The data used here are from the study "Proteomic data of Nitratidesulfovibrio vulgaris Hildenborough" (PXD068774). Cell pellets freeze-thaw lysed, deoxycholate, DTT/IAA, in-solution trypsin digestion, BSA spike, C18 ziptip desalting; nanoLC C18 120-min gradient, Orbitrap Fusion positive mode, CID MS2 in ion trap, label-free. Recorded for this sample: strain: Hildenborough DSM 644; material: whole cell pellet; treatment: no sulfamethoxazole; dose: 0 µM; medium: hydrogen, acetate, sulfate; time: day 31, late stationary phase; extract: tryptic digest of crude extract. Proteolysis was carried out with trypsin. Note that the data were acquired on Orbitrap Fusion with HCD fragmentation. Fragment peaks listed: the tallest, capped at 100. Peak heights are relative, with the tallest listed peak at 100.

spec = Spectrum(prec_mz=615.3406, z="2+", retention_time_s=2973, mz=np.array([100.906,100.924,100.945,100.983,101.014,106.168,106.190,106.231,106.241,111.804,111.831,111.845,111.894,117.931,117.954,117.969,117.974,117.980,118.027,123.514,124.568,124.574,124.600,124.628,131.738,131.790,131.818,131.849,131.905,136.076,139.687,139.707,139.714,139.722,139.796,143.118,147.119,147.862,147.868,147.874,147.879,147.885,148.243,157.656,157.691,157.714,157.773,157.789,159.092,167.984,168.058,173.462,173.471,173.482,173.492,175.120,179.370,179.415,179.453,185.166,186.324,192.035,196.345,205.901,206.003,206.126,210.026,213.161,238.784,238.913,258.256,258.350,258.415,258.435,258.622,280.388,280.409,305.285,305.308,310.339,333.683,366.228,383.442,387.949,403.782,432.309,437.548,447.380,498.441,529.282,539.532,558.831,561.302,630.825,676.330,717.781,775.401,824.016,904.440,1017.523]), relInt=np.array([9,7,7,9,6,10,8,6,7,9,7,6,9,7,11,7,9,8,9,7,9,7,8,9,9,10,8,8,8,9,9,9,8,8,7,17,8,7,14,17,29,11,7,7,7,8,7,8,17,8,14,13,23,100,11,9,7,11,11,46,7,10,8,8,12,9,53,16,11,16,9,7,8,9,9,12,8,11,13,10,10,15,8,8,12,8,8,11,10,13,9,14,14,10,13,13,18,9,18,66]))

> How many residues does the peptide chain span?
11 residues.

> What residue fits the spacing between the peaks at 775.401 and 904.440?
The distance between the peaks is 129.039, which fits the residue mass of glutamate (E), 129.043.

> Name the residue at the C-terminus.
Arginine, R.

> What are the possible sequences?
LVLEVDSVAER 99%

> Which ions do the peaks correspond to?
175.12 y1 | 561.30 y5 | 676.33 y6 | 775.40 y7 | 904.44 y8 | 1017.52 y9 | 213.16 b2 | 185.17 a2

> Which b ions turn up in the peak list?
b2.

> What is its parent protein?
YbbR family protein (DVU_1281, Q72CK2), residues 113 to 123.